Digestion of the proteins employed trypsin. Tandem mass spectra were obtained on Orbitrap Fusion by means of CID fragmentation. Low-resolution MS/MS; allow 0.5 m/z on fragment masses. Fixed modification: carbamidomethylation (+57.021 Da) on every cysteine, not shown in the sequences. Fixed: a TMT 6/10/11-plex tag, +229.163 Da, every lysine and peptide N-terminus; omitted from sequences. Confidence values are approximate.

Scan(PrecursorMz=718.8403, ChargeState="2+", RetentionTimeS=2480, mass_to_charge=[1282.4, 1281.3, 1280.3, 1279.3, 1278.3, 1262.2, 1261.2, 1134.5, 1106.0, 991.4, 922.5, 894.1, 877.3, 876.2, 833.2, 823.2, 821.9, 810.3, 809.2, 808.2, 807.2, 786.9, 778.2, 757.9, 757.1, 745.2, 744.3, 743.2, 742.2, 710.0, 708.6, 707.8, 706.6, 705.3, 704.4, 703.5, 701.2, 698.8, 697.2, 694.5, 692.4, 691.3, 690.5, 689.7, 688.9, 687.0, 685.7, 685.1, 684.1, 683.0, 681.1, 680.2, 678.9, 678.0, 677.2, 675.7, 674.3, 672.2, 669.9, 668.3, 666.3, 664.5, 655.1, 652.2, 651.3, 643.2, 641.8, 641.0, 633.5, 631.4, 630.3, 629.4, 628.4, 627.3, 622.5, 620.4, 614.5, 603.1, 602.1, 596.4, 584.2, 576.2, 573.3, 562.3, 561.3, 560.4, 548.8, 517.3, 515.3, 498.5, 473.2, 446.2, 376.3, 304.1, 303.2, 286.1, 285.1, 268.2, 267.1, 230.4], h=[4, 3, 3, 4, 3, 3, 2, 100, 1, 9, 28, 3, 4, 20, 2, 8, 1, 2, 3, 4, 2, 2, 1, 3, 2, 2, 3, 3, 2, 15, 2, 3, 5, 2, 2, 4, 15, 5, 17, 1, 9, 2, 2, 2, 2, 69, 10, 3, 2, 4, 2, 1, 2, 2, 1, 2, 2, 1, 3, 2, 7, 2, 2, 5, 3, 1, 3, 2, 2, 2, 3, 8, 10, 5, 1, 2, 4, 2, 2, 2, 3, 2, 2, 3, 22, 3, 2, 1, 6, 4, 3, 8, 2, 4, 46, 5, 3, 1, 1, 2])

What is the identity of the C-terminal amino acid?
R, that is, arginine.

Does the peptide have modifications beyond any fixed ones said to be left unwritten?
No modification to report.

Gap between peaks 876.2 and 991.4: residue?
The gap comes to 115.2. The residue that fits is aspartate (D), residue mass 115.0.

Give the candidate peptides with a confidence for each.
TDDMMVPDQR - 99%

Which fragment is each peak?
y2-H2O = 285.1, y2-NH3 = 286.1, y2 = 303.2, b2 = 446.2, y4 = 515.3, b3 = 561.3, b3 M+1 = 562.3, b4 = 692.4, precursor-H2O 2+ = 710.0, y7 = 876.2, y7 M+1 = 877.3, b6 = 922.5, y8 = 991.4, b8 = 1134.5

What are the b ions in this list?
b2, b3, b4, b6 and b8.

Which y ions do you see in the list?
y2, y4, y7 and y8.

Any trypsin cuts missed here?
No.

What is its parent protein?
AT-rich interactive domain-containing protein 1B (ARID1B, Q8NFD5), residues 1566 to 1575.